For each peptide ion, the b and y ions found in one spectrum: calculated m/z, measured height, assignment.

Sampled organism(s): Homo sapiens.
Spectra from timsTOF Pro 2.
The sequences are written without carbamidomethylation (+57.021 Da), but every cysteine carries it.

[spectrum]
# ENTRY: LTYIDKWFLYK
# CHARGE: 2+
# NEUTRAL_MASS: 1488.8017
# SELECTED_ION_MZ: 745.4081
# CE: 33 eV
m/z, Abundance, annotation
423.260, 40, y3
570.329, 100, y4
606.313, 88, b5
756.408, 37, y5
920.488, 59, b7
999.530, 80, y7
1112.614, 72, y8
1180.640, 54, b9
1275.677, 37, y9

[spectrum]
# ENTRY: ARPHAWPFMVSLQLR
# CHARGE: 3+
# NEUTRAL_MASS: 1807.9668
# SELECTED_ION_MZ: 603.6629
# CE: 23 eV
m/z, Abundance, annotation
360.190, 62, b6^2+
462.257, 57, b4
482.251, 73, b8^2+
497.281, 75, y8^2+
533.294, 50, b5
545.807, 75, y9^2+
547.771, 70, b9^2+
597.305, 71, b10^2+
616.378, 93, y5
715.446, 37, y6
719.374, 53, b6
846.487, 52, y7
963.495, 58, b8
993.555, 66, y8
1090.608, 100, y9

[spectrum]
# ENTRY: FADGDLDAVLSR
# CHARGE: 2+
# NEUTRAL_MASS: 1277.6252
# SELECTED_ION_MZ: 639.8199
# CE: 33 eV
m/z, Abundance, annotation
262.151, 82, y2
334.140, 53, b3
375.235, 52, y3
391.161, 42, b4
474.303, 32, y4
506.188, 35, b5
545.341, 35, y5
660.367, 85, y6
734.299, 39, b7
773.452, 33, y7
805.336, 35, b8
888.479, 55, y8
904.405, 32, b9
945.500, 16, y9
1060.527, 100, y10
1131.564, 38, y11

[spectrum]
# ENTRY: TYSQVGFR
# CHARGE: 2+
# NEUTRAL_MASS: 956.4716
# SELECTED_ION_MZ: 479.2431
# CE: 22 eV
m/z, Abundance, annotation
265.118, 24, b2
379.209, 25, y3
478.277, 24, y4
480.209, 25, b4
579.277, 12, b5
606.336, 31, y5
693.368, 100, y6
856.431, 23, y7

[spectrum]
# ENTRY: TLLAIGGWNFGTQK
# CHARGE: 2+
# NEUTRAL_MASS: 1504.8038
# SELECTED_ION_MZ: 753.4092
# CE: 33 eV
m/z, Abundance, annotation
215.139, 100, b2
328.223, 19, b3
399.260, 56, b4
433.241, 53, y4
512.344, 94, b5
569.366, 37, b6
580.309, 66, y5
626.387, 49, b7
694.352, 69, y6
812.466, 29, b8
880.431, 66, y7
926.509, 55, b9
937.453, 47, y8
994.474, 66, y9
1073.578, 59, b10
1107.558, 55, y10
1178.595, 28, y11
1291.679, 44, y12

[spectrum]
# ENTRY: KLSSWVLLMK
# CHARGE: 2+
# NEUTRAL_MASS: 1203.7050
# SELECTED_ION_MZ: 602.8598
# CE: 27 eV
m/z, Abundance, annotation
278.153, 39, y2
329.218, 26, b3
391.237, 24, y3
416.250, 32, b4
504.321, 21, y4
602.330, 21, b5
603.390, 15, y5
701.398, 23, b6
789.469, 11, y6
814.482, 29, b7
876.501, 25, y7
927.566, 44, b8
963.533, 100, y8
1058.607, 43, b9
1076.617, 43, y9

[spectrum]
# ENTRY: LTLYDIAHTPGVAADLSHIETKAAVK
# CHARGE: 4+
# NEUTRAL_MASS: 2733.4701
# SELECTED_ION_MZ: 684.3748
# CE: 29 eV
m/z, Abundance, annotation
215.139, 40, b2
388.255, 47, y4
491.286, 53, b4
498.795, 84, y9^2+
514.774, 46, b9^2+
542.311, 70, y10^2+
591.811, 63, b11^2+
606.313, 22, b5
617.398, 65, y6
641.346, 57, b12^2+
656.367, 94, y12^2+
676.864, 79, b13^2+
691.886, 98, y13^2+
719.397, 43, b6
727.404, 44, y14^2+
746.441, 59, y7
805.449, 56, y16^2+
826.438, 37, b16^2+
853.975, 100, y17^2+
859.525, 75, y8
904.499, 11, y18^2+
927.493, 50, b8
973.029, 67, y19^2+
996.584, 45, y9
1008.547, 80, y20^2+
1028.541, 28, b9

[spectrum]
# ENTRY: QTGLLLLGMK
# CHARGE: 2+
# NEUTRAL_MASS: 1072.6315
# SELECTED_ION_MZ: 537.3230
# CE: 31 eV
m/z, Abundance, annotation
278.153, 24, y2
335.175, 48, y3
400.219, 47, b4
448.259, 22, y4
561.343, 75, y5
674.427, 100, y6
787.511, 69, y7
844.532, 59, y8
945.580, 63, y9

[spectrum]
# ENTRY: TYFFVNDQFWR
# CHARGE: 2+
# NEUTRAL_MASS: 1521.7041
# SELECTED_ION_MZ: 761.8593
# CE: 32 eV
m/z, Abundance, annotation
265.118, 40, b2
361.198, 22, y2
412.187, 76, b3
508.267, 30, y3
559.255, 49, b4
636.325, 23, y4
658.324, 29, b5
751.352, 22, y5
865.395, 46, y6
887.393, 9, b7
964.464, 65, y7
1015.452, 30, b8
1111.532, 100, y8
1162.520, 17, b9
1258.600, 29, y9
1348.600, 5, b10

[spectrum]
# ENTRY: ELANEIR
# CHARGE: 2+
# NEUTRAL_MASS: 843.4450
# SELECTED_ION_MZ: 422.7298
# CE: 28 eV
m/z, Abundance, annotation
288.203, 64, y2
417.246, 30, y3
428.214, 46, b4
531.289, 18, y4
602.326, 100, y5
715.410, 31, y6

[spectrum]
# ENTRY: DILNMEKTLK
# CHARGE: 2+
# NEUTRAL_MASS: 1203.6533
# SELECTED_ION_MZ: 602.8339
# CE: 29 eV
m/z, Abundance, annotation
229.118, 79, b2
361.245, 69, y3
456.245, 96, b4
587.286, 83, b5
618.382, 56, y5
749.423, 49, y6
863.466, 100, y7
945.471, 14, b8
976.550, 71, y8

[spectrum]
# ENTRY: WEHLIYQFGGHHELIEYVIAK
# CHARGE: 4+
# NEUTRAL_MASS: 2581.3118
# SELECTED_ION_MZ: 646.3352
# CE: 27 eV
m/z, Abundance, annotation
340.182, 100, b5^2+
421.713, 85, b6^2+
430.302, 41, y4
453.188, 67, b3
485.743, 75, b7^2+
559.277, 58, b8^2+
566.272, 53, b4
593.366, 62, y5
679.356, 73, b5
722.408, 94, y6
733.394, 74, y13^2+
806.928, 76, y14^2+
817.879, 53, b13^2+
842.420, 59, b6
870.957, 52, y15^2+
874.421, 59, b14^2+
948.576, 20, y8
970.478, 95, b7
995.484, 47, b16^2+
1009.031, 73, y17^2+
1077.619, 23, y9
1351.737, 7, y11